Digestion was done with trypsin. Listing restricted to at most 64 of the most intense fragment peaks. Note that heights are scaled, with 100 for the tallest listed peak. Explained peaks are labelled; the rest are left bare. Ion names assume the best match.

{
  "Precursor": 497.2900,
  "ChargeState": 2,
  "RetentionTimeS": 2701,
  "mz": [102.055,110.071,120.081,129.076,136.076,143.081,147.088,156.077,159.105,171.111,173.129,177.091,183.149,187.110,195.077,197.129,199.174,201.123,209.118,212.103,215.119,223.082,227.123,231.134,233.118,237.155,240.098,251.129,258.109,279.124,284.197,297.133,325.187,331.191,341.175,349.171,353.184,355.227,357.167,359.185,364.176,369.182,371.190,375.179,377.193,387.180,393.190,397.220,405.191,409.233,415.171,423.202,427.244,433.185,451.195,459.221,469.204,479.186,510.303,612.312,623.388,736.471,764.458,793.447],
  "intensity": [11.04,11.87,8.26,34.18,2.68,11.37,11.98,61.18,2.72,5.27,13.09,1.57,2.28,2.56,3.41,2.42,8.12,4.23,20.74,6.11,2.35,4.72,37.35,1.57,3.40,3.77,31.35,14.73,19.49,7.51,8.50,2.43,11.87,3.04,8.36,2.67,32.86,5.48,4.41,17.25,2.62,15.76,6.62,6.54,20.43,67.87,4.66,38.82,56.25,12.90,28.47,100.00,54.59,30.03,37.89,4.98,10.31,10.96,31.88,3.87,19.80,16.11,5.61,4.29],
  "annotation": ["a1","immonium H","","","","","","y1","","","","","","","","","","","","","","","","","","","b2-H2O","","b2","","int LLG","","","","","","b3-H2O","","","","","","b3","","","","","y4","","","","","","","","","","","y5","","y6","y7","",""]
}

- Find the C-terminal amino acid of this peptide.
  Histidine, H.

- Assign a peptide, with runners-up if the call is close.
  #1 EQLLLGLAH - 98%

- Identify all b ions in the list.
  b2 and b3.

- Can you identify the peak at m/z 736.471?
  m/z 736.471 is identified as y7, representing the last 7 residues (LLLGLAH), charge 1+.

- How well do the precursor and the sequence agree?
  Calculated m/z: 497.2900; error: 0.0 ppm.

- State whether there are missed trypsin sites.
  No missed cleavages.